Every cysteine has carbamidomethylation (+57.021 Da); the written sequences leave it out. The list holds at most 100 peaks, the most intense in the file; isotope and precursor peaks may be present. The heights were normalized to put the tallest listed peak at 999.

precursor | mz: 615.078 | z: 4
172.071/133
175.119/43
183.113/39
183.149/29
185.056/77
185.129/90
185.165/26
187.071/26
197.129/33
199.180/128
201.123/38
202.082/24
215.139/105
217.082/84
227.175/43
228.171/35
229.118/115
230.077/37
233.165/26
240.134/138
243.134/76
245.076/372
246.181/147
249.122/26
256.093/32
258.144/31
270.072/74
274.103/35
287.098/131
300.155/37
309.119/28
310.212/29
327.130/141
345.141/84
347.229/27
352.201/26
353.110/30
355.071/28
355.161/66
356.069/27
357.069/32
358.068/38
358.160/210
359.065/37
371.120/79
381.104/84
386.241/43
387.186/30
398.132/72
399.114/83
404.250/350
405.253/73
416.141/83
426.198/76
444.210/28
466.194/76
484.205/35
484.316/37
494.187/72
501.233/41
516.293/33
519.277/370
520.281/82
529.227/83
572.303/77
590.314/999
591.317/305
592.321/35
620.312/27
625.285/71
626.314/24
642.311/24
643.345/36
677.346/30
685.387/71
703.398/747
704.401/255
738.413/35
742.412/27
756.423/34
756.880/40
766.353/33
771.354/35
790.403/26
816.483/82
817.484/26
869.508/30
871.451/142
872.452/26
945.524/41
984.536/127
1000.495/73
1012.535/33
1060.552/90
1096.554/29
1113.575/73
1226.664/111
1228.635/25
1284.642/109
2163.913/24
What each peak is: y6 590.314, y7 703.398, internal DE 245.076, y5 519.277, y4 404.250, y6 M+1 591.317, y7 M+1 704.401, internal DEL 358.160, y2 246.181, internal EK-H2O 240.134, b2 172.071, b3 287.098, internal LI-CO 199.180, a9 984.536, internal ID 229.118, y12-H2O 1226.664, b12 1284.642, internal EL-CO 215.139, y10 1060.552, internal AI 185.129, internal DE-CO 217.082, internal ADGT 345.141, b4-NH3 399.114, b4 416.141, b5 529.227, y8 816.483, y5 M+1 520.281, y6-H2O 572.303, internal EL 243.134, b3-NH3 270.072, y4 M+1 405.253, b4-H2O 398.132, y7-H2O 685.387, b6-NH3 625.285, internal LI 227.175, y4-H2O 386.241, a5 501.233, y9 945.524, b14^2 756.880, internal TV-H2O 183.113, internal TV 201.123, internal ND 230.077, internal AID 300.155, internal LIEK 484.316, internal DGT 274.103, y6 M+2 592.321, y2-H2O 228.171, b7 771.354, b9 1012.535, internal DGT-H2O 256.093, internal EK 258.144, internal SAID 387.186, y3 347.229, y7^2 352.201, y8 M+1 817.484, internal AD 187.071, internal NS 202.082, b6 642.311
Proposed peptide: GNDELIEKLNSAIDELLADGTVK
Confidence in the match: 0.99
Alternative assignments: nothing close
Mods: none
Elemental formula: C105H177N27O40
Monoisotopic mass: 2456.2646 Da
Share of listed intensity explained: 79%
Measured neutral mass: 2456.283 Da

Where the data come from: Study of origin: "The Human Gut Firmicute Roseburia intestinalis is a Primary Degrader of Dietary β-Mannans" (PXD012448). Taxonomy: Roseburia intestinalis L1-82. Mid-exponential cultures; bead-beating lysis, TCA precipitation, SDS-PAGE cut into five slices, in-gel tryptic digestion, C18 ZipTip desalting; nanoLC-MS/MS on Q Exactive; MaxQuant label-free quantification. The sample: strain: L1-82; genome: PRJNA30005; medium: YCFA with 0.5% glucose; time: mid-exponential phase. Proteins were cut into peptides with trypsin. The peptide ions were fragmented by HCD; the mass spectrometer was Q Exactive.